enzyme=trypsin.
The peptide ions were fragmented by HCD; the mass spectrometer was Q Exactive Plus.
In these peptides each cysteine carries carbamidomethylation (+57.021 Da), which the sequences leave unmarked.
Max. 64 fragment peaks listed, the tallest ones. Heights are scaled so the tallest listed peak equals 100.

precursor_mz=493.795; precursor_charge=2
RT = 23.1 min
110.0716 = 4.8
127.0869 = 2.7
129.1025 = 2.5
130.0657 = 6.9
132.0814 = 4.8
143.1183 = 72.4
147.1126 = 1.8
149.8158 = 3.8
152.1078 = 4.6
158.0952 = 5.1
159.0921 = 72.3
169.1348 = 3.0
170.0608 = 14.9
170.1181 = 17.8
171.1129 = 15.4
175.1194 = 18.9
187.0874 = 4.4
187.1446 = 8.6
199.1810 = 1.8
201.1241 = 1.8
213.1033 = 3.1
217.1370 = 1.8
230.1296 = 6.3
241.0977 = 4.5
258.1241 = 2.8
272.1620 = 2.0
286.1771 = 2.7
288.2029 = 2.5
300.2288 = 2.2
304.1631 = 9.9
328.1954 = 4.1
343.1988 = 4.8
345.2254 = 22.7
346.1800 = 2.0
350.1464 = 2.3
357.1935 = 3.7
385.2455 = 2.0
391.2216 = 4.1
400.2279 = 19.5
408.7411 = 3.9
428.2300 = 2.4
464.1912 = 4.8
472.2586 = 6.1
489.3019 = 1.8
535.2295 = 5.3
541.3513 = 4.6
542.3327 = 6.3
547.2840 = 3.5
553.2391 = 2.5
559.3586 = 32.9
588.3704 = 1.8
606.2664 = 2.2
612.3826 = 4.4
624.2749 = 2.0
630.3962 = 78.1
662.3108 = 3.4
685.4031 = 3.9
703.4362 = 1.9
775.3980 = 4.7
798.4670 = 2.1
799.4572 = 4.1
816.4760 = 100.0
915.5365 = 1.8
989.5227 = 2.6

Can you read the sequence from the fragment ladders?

Precursor m/z 493.795 at 2+ works out to 985.575 Da neutral mass.

y ladder, read from the C-terminal end, beginning with water plus a proton (19.018):
y1 175.1194: +156.1016 = R
y2 288.2029: +113.0835 = L/I
y3 345.2254: +57.0225 = G
y? 559.3586: +214.1332 = a gap that fits L/I + T (order open)
y? 630.3962: +71.0376 = A
y? 816.4760: +186.0798 = W
y? 915.5365: +99.0605 = V
MH+ minus the last y ion: 71.05 = A

b ions in order from the N-terminus, measured from a proton (1.007):
b2 171.1129: +170.1056 = a gap that fits A + V, or G + L/I (order open)
b3 357.1935: +186.0806 = W
b4 428.2300: +71.0365 = A

What the steps support is AVWA[gap 214.1332]GLR; they leave the rest open. L stands for leucine or isoleucine, which have the same mass.

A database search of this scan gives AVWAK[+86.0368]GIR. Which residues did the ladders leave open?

214.1332 = K[+86.0368] (calculated 214.132)
Peptide mass: 985.571 Da (calculated).

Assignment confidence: probable, 90%
Fragment annotation: y1 175.12 | y2 288.20 | y3 345.23 | y4 559.36 | y5 630.40 | y6 816.48 | y6^2+ 408.74 | y7 915.54 | b2 171.11 | b3 357.19 | b4 428.23 | y1-NH3 158.10 | y3-NH3 328.20 | y4-H2O 541.35 | y4-NH3 542.33 | y6-NH3^2+ 400.23 | a2 143.12 | internal WA-CO 230.13 | internal WA 258.12 | internal K[+86.0368]G 272.16 | internal AK[+86.0368] 286.18 | internal AK[+86.0368]G 343.20 | internal K[+86.0368]GI 385.25 | internal WAK[+86.0368] 472.26 | W immonium 159.09